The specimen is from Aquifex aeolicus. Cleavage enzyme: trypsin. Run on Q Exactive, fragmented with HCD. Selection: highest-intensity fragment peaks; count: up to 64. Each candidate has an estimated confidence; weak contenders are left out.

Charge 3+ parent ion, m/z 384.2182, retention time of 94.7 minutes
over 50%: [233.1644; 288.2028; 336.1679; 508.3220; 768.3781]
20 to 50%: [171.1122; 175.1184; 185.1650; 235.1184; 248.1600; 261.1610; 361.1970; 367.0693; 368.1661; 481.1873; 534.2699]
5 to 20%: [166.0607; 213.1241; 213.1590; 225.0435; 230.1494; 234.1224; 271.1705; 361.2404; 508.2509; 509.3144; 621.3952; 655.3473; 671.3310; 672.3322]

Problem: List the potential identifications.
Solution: GILVPHMDLR (99%)

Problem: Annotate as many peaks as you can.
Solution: b2 = 171.1122 | y1 = 175.1184 | y2 = 288.2028 | y5^2 = 336.1679 | internal-PHMD = 481.1873 | y4 = 534.2699 | y5 = 671.3310 | y6 = 768.3781

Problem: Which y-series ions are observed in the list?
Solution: y1, y2, y4, y5 and y6.

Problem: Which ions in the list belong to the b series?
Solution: b2.

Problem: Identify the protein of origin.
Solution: MEMO1 family protein aq_1336 (aq_1336, O67355), residues 138 to 147.

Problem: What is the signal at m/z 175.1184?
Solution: m/z 175.1184 is identified as y1, representing the last residue (R), charge 1+.